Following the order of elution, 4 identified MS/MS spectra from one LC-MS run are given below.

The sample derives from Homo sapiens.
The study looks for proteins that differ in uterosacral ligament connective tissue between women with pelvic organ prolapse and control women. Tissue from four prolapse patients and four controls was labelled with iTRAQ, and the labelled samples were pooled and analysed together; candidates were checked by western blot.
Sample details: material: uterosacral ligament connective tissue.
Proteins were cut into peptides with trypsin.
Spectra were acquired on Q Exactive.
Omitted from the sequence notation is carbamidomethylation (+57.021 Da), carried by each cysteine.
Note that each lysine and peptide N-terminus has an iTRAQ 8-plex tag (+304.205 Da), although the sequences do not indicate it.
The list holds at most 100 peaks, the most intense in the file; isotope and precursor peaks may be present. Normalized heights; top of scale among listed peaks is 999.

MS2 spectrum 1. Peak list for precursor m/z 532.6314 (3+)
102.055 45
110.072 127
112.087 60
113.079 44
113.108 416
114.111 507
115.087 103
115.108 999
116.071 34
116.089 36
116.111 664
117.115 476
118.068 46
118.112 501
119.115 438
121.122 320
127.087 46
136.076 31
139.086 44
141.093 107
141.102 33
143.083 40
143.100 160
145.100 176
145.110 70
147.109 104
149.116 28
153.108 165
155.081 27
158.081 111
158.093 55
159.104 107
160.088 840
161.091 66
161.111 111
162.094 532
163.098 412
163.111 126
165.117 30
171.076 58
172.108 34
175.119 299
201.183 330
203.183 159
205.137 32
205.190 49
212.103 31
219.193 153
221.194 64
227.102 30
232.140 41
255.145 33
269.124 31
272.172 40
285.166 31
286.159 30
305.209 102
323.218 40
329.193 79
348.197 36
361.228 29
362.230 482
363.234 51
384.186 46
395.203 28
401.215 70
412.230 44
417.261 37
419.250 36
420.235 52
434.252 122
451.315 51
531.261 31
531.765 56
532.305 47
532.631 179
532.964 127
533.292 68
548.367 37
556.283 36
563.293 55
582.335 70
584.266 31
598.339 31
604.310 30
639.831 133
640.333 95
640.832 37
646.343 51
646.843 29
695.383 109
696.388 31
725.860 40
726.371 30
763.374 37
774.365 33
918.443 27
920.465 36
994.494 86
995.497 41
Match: EEAEKPER, 90%
Monoisotopic mass: 1594.8776 Da; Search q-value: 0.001; Taxon: Homo sapiens; Order taken from the database: A3-E4, P6-E7
Annotation: 102.06 -> Imm-E, 112.09 -> Imm-R-NH3, 113.11 -> reporter, 114.11 -> reporter, 115.11 -> reporter, 116.11 -> reporter, 117.12 -> reporter, 118.11 -> reporter, 119.12 -> reporter, 121.12 -> reporter, 158.09 -> y1-NH3+, 175.12 -> y1+, 305.21 -> tag ion, 384.19 -> y3-NH3+, 401.22 -> y3+, 417.26 -> y4++, 434.25 -> b1+, 532.63 -> parent+++, 532.96 -> parent+++ isotope, 563.29 -> b2+, 598.34 -> b5++, 763.37 -> b4+

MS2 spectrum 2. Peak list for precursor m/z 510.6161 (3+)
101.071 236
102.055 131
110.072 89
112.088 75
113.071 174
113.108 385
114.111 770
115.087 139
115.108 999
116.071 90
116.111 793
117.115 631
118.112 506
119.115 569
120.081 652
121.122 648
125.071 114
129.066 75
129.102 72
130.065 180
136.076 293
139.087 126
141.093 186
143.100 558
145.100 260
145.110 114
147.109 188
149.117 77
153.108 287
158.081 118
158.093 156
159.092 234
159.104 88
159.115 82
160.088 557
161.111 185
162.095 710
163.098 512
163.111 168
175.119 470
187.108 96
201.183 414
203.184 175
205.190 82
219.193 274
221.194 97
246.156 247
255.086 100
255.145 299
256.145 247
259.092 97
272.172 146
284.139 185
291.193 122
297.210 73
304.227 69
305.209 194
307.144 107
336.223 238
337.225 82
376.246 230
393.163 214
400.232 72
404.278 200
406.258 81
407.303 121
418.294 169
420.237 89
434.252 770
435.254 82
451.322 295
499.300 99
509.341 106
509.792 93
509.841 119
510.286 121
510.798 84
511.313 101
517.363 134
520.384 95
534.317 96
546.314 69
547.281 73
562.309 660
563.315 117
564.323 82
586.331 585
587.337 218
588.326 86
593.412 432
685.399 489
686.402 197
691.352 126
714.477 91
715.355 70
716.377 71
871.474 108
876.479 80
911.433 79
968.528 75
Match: EQPWVSVQPR, 99%
Monoisotopic mass: 1528.8305 Da; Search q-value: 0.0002; Taxon: Homo sapiens; Order taken from the database: none
Annotation: 101.07 -> Imm-Q, 102.06 -> Imm-E, 112.09 -> Imm-R-NH3, 113.11 -> reporter, 114.11 -> reporter, 115.11 -> reporter, 116.11 -> reporter, 117.12 -> reporter, 118.11 -> reporter, 119.12 -> reporter, 121.12 -> reporter, 158.09 -> y1-NH3+, 159.09 -> Imm-W, 175.12 -> y1+, 255.15 -> y2-NH3+, 272.17 -> y2+, 400.23 -> y3+, 406.26 -> a1+, 434.25 -> b1+, 435.25 -> b1+ isotope, 499.30 -> y4+, 534.32 -> a2+, 562.31 -> b2+, 563.32 -> b2+ isotope, 564.32 -> b2+ 2nd isotope, 586.33 -> y5+, 587.34 -> y5+ isotope, 685.40 -> y6+, 686.40 -> y6+ isotope, 871.47 -> y7+, 968.53 -> y8+

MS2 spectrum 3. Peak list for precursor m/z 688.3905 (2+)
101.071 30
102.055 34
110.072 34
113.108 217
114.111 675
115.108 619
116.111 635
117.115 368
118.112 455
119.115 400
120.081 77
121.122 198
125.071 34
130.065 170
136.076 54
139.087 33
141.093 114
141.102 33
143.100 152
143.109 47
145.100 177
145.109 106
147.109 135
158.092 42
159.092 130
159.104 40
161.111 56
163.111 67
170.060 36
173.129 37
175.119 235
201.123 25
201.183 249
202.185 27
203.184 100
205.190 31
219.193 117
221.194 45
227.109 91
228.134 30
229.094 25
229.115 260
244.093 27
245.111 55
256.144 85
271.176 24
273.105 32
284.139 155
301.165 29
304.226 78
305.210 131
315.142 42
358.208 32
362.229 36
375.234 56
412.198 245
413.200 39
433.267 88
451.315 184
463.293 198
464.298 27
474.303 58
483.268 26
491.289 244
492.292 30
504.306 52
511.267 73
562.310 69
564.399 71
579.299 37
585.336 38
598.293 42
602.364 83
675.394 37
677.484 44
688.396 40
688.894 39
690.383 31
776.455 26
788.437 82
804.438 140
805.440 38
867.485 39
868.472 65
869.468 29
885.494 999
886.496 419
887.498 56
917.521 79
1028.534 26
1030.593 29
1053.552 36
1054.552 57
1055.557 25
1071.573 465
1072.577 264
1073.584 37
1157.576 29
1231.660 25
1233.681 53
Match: WPWQVSLR, 99%
Monoisotopic mass: 1374.7715 Da; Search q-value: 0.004; Order taken from the database: S6-L7
Annotation: 101.07 -> Imm-Q, 113.11 -> reporter, 114.11 -> reporter, 115.11 -> reporter, 116.11 -> reporter, 117.12 -> reporter, 118.11 -> reporter, 119.12 -> reporter, 121.12 -> reporter, 158.09 -> y1-NH3+, 159.09 -> Imm-W, 175.12 -> y1+, 271.18 -> y2-NH3+, 358.21 -> y3-NH3+, 375.23 -> y3+, 412.20 -> internal PWQ, 413.20 -> internal PWQ isotope, 463.29 -> a1+, 464.30 -> a1+ isotope, 474.30 -> y4+, 491.29 -> b1+, 492.29 -> b1+ isotope, 511.27 -> internal PWQV, 585.34 -> y5-NH3+, 602.36 -> y5+, 688.40 -> parent++, 688.89 -> parent++ isotope, 788.44 -> y6+, 867.49 -> y7-H2O+, 868.47 -> y7-NH3+, 869.47 -> y7-NH3+ isotope, 885.49 -> y7+, 886.50 -> y7+ isotope, 887.50 -> y7+ 2nd isotope

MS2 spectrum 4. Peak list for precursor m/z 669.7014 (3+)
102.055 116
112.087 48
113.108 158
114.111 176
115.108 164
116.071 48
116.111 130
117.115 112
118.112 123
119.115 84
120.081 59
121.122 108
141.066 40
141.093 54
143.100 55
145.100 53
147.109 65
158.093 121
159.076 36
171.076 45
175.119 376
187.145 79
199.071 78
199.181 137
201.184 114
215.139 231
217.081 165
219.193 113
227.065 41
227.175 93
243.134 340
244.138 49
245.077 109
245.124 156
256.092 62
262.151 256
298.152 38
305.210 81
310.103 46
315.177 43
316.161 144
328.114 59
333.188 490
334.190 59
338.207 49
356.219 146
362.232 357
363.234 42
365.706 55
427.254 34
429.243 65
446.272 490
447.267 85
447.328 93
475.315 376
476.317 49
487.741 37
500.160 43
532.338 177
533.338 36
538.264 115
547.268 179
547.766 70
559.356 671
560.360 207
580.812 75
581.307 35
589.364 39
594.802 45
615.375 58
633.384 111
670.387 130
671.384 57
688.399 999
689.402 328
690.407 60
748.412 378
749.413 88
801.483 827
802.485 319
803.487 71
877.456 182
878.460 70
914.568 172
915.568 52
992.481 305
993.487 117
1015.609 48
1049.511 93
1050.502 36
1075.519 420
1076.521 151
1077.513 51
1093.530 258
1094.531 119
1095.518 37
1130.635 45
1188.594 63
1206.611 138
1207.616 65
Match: GLGTDEDTLIEILASR, 99%
Monoisotopic mass: 2006.0839 Da; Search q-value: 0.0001; Taxon: Homo sapiens; Order taken from the database: none
Annotation: 102.06 -> Imm-E, 112.09 -> Imm-R-NH3, 113.11 -> reporter, 114.11 -> reporter, 115.11 -> reporter, 116.11 -> reporter, 117.12 -> reporter, 118.11 -> reporter, 119.12 -> reporter, 121.12 -> reporter, 141.07 -> internal GT-H2O, 158.09 -> y1-NH3+, 159.08 -> internal GT, 175.12 -> y1+, 187.15 -> internal TL-CO, 199.07 -> internal TD-H2O, 199.18 -> internal LI-CO, 215.14 -> internal TL, 217.08 -> internal TD, 227.07 -> internal DE-H2O, 227.18 -> internal LI, 243.13 -> internal IE, 244.14 -> y2-H2O+, 245.08 -> internal DE, 245.12 -> y2-NH3+, 262.15 -> y2+, 305.21 -> tag ion, 315.18 -> y3-H2O+, 316.16 -> y3-NH3+, 333.19 -> y3+, 334.19 -> y3+ isotope, 338.21 -> internal LIE-H2O, 356.22 -> internal LIE, 362.23 -> b1+, 363.23 -> b1+ isotope, 427.25 -> internal EILA, 429.24 -> y4-NH3+, 446.27 -> y4+, 447.33 -> a2+, 475.32 -> b2+, 476.32 -> b2+ isotope, 532.34 -> b3+, 533.34 -> b3+ isotope, 559.36 -> y5+, 560.36 -> y5+ isotope, 615.38 -> b4-H2O+, 633.38 -> b4+, 688.40 -> y6+, 689.40 -> y6+ isotope, 690.41 -> y6+ 2nd isotope, 748.41 -> b5+, 749.41 -> b5+ isotope, 801.48 -> y7+, 802.49 -> y7+ isotope, 803.49 -> y7+ 2nd isotope, 877.46 -> b6+, 878.46 -> b6+ isotope, 914.57 -> y8+, 915.57 -> y8+ isotope, 992.48 -> b7+, 993.49 -> b7+ isotope, 1015.61 -> y9+, 1075.52 -> b8-H2O+, 1076.52 -> b8-H2O+ isotope, 1093.53 -> b8+, 1094.53 -> b8+ isotope, 1130.64 -> y10+, 1188.59 -> b9-H2O+, 1206.61 -> b9+, 1207.62 -> b9+ isotope